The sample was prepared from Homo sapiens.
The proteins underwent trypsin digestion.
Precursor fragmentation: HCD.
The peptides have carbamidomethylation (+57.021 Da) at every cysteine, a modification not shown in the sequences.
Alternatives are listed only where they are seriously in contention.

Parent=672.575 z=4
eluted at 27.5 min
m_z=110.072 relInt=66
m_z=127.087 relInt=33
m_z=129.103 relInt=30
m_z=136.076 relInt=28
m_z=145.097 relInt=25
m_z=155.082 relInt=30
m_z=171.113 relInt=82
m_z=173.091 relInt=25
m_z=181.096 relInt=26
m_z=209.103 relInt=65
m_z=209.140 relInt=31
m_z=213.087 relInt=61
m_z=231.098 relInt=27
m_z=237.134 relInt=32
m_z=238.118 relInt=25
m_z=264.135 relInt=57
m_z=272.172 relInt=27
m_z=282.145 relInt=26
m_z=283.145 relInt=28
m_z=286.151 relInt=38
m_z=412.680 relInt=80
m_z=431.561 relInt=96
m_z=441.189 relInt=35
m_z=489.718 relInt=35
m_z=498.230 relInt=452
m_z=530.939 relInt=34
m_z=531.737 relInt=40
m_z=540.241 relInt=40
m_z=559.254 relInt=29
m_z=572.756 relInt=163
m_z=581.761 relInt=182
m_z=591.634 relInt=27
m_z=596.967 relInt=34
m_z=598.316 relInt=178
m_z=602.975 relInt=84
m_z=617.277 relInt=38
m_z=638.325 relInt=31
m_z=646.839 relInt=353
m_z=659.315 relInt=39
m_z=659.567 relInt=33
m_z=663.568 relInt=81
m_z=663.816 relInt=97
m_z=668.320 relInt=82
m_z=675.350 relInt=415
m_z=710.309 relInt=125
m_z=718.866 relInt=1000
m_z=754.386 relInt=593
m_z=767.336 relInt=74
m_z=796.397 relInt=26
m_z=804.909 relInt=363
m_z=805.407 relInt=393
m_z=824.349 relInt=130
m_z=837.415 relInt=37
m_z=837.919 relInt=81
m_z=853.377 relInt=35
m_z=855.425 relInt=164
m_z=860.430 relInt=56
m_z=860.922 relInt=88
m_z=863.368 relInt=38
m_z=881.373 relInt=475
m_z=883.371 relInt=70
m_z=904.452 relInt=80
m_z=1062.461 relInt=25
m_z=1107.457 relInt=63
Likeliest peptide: REPDPN(deam)GGGPTTASGPPAAAEEAQRPR
P(correct): 99%
Modified residues: deamidation on N6 | Chemical formula: C110H175N37O42 | Share of listed intensity explained: 78% | Bond coverage: 14 of 26 | Protein: Protein MTSS 1 (MTSS1, O43312)
Identified fragments:
718.866: y14++
754.386: y15++
881.373: b9
498.230: b4
675.350: y13++
805.407: y16++ iso1
804.909: y16++
646.839: y12++
581.761: b12-H2O++
598.316: y11++
855.425: y17++
824.349: b8
710.309: b6
431.561: y12+++
602.975: y18+++
668.320: p-NH3++++
412.680: b8++
767.336: b7
213.087: int(PD)
540.241: b11++
617.277: b13-H2O++
863.368: b9-H2O
286.151: b2
489.718: b10++
853.377: a9
441.189: b9++
127.087: int(GP-CO)
638.325: y12-NH3++
155.082: int(GP)
272.172: y2
796.397: y16-NH3++
173.091: int(TA)
145.097: int(TA-CO)